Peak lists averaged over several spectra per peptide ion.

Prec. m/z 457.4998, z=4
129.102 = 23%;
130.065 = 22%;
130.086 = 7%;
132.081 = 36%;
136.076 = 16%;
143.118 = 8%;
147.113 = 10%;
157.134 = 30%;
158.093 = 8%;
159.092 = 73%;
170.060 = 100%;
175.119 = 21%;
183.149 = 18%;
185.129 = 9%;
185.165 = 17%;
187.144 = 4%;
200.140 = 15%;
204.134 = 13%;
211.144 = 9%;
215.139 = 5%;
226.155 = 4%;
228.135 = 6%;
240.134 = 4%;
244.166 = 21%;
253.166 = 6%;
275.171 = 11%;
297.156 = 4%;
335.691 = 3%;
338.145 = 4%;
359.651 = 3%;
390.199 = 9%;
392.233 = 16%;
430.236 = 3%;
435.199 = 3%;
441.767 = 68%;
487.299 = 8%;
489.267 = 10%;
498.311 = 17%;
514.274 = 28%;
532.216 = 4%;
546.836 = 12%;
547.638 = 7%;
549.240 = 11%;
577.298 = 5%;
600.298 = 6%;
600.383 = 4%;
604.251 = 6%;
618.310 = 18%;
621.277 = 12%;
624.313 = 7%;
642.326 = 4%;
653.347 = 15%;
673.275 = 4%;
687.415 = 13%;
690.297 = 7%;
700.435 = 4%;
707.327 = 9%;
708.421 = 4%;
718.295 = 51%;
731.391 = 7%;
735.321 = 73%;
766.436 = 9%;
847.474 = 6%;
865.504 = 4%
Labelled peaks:
175.119 y1 +R
514.274 y6
335.691 y7²⁺ +R
392.233 y8²⁺ +I
441.767 y9²⁺ +V
498.311 y10²⁺ +L
546.836 y11²⁺ +P
547.638 y15³⁺
621.277 b4
735.321 b5 +N
158.093 y1-NH3
653.347 y7-NH3
766.436 y8-NH3
865.504 y9-NH3
604.251 b4-NH3
718.295 b5-NH3
359.651 b5-NH3²⁺
707.327 a5
183.149 int(PL-CO)
211.144 int(PL)
435.199 int(YRD)
549.240 int(YRDN)
136.076 imm(Y)
159.092 imm(W)
Interpretation: WYRDNPLVIRGPGAGR
How sure: 0.99
Elemental formula: C82H127N27O21; Monoisotopic mass: 1825.9700 Da; Bond coverage: 9 of 15; Source protein: Bifunctional aspartokinase/homoserine dehydrogenase 2 (metL, P00562); Residues whose order the peaks leave open: Y2-D4, G11-G15

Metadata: Organism: Escherichia coli. MS2 fragmentation method: HCD.